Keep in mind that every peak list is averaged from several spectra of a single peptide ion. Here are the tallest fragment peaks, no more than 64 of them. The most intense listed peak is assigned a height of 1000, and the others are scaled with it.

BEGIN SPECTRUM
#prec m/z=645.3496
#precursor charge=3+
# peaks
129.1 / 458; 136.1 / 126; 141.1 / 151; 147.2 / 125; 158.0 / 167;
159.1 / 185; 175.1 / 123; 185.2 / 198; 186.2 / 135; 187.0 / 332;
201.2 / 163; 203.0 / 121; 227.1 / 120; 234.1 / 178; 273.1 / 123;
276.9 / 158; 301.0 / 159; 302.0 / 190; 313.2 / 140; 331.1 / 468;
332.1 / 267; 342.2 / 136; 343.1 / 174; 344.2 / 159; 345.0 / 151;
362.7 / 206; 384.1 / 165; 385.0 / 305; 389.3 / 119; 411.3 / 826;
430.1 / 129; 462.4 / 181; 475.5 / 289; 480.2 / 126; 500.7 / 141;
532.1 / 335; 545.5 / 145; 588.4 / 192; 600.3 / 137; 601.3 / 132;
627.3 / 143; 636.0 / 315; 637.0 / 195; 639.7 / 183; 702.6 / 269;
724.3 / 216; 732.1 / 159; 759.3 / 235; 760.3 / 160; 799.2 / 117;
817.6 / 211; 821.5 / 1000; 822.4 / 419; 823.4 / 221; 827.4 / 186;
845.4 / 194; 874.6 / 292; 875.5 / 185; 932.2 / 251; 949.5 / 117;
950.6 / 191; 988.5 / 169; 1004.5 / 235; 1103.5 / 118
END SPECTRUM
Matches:
1) ADDDNDLLLKPPQKPVR, 0.99
PTMs: none | Molecular formula: C84H140N24O28 | Monoisotopic mass: 1933.0269 Da
Annotated peaks: y7+ 821.5 | y7++ 411.3 | y7+ 13C 822.4 | y9++ 532.1 | b2+ 187.0 | y15++ 874.6 | y8++ 475.5 | y12++ 702.6 | y16++ 932.2 | b7+ or y13++ 759.3 | y6+ 724.3 | y6++ 362.7 | y10++ 588.4 | b3+ 302.0 | a2+ 159.1 | y1-NH3+ 158.0 | y5+ 627.3 | y1+ 175.1 | y8+ 949.5

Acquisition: Sample source (organism): Zea mays. Precursors were fragmented using HCD. Fragments were measured at unit resolution, so match them within 0.5 m/z.